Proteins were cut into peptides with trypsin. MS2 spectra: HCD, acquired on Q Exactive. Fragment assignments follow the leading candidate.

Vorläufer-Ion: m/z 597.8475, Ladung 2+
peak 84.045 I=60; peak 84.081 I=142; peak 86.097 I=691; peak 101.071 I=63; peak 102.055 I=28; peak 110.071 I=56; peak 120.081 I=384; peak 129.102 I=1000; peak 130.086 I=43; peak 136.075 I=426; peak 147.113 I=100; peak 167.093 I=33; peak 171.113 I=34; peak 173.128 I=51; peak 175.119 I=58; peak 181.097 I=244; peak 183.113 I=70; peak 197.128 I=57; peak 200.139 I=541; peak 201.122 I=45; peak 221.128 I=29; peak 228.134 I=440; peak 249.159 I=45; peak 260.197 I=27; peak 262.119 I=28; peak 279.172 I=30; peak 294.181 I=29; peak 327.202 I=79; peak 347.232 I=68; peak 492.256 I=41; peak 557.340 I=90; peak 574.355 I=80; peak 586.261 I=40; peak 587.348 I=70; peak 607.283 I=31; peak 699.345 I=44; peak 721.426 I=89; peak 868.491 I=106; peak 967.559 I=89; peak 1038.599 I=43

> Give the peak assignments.
a1 = 129.102 | immonium L/I = 86.097 | a2 = 200.139 | b2 = 228.134 | immonium F = 120.081 | immonium K-NH3 = 84.081 | y8 = 868.491 | y1 = 147.113 | y9 = 967.559 | y7 = 721.426 | y6 = 574.355 | b3 = 327.202 | int. LS-H2O = 183.113 | y3 = 347.232 | int. LS-CO = 173.128 | int. LS = 201.122 | y1-NH3 = 130.086 | y10 = 1038.599 | int. AV = 171.113 | int. FGG = 262.119 | y2 = 260.197

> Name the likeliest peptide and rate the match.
{"[Carbamidomethyl]-VAVFFGGLSIK": "high"}

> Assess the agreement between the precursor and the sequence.
The deviation from the calculated m/z of 597.8477 is -0.3 ppm.

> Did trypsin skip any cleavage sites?
None present.

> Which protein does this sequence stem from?
Spliceosome RNA helicase DDX39B (DDX39B, Q13838), residues 145 to 155.

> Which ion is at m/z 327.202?
m/z 327.202 represents b3, namely the first 3 residues (VAV), charge 1+.